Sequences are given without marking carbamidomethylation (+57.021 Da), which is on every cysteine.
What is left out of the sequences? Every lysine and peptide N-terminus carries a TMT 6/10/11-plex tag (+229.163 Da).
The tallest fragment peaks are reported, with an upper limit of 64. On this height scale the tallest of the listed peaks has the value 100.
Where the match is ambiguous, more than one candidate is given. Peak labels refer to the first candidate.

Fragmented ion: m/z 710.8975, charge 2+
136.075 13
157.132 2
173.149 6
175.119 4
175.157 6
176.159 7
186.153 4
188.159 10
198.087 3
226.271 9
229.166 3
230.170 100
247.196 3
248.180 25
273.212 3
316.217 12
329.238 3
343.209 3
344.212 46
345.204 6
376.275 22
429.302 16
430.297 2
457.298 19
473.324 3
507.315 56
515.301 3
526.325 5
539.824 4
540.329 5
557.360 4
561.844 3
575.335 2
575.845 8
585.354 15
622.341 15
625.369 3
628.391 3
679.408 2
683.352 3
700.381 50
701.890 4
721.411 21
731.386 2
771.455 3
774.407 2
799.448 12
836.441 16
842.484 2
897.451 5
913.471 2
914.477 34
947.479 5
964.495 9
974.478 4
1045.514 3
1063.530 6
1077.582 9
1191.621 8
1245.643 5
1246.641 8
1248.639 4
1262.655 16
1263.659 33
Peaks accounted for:
mz,ion
230.170,cleaved tag
507.315,y2
700.381,b4
344.212,b1
914.477,b6
376.275,y1
721.411,y4
457.298,b2
429.302,a2
836.441,y5
622.341,y3
585.354,b3
316.217,a1
799.448,b5
964.495,y6
1077.582,y7
897.451,b6-NH3
557.360,a3
701.890,p-H2O(2+)
1045.514,b7
771.455,a5
683.352,b4-NH3
Proposed sequence: NLQN[Deamidated]VDMK - 99%
Modifications: deamidation on N4
Mass error: +0.5 ppm
Share of listed intensity explained: 65%
Bonds covered: 7 of 7
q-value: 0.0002
Residues the ladder does not order: none

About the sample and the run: Material from Homo sapiens was analysed. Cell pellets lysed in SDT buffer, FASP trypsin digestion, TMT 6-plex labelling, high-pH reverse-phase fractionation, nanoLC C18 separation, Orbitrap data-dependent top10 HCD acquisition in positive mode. The sample: strain: SaOS-2; material: osteosarcoma cells; tmt mix: MST4 overexpression and empty vector control, three replicates each. The protease used was trypsin. Instrument used: Orbitrap Fusion. Fragmentation used: HCD.